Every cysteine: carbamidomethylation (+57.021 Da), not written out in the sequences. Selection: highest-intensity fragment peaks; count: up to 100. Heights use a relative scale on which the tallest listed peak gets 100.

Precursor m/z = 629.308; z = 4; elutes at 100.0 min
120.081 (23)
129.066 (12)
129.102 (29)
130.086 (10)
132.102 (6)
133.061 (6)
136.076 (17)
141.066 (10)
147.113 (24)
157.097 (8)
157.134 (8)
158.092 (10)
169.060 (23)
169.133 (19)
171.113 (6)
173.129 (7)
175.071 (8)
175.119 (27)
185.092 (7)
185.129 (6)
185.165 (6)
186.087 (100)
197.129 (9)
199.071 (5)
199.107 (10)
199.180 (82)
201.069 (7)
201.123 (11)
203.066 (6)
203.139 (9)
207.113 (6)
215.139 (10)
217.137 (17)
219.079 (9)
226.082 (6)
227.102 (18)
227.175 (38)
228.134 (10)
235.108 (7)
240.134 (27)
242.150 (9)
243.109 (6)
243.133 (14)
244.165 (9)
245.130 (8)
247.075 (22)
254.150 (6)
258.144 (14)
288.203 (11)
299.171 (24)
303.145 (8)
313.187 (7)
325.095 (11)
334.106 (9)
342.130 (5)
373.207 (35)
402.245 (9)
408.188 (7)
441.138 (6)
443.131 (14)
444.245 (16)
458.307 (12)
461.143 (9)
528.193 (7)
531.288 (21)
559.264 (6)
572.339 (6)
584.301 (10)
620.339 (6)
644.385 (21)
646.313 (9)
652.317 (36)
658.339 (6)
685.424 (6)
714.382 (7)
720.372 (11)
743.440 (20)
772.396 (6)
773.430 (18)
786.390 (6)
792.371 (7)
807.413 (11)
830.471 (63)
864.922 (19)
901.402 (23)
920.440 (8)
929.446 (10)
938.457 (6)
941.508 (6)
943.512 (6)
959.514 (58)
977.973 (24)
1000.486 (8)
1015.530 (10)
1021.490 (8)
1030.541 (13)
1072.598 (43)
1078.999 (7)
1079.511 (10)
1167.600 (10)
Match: ILMDSPEDADLFHSEEIKAPEK (confident)
Formula: C110H172N26O39S
Calculated mass: 2513.1996 Da
Share of listed intensity explained: 34%
Cleavages seen: 16 of 21
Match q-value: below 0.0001
From protein: 5'-AMP-activated protein kinase subunit beta-1 (PRKAB1, Q9Y478)
Position in protein: 36-57
Neutral mass: 2513.203 Da
Stretches of unproven order: A9-D10, L11-F12, P20-E21
Peak assignments: 199.180 = a(2), 227.175 = b(2), 652.317 = y(17)+++, 373.207 = y(3), 129.102 = y(1)-H2O, 147.113 = y(1), 977.973 = y(17)++, 120.081 = immonium F, 901.402 = b(8), 864.922 = y(15)++, 444.245 = y(4), 258.144 = y(2)-H2O, 1030.541 = y(9), 807.413 = y(14)++, 1167.600 = y(10), 929.446 = y(16)++, 130.086 = y(1)-NH3, 584.301 = y(10)++, 334.106 = internal-MDS, 920.440 = y(16)-H2O++, 1021.490 = y(18)++, 528.193 = internal-PEDAD, 714.382 = y(12)++, 1078.999 = y(19)++, 685.424 = y(6), 572.339 = y(5), 943.512 = y(8), 342.130 = internal-PED

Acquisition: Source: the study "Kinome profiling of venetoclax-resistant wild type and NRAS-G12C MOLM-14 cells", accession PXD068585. Taxon: Homo sapiens. Conditions of this sample: strain: MOLM-14; material: cells; genotype: NRAS G12C; extract: multiplexed kinase inhibitor bead enrichment. Digestion was done with trypsin. Recorded with HCD fragmentation (instrument: Q Exactive HF).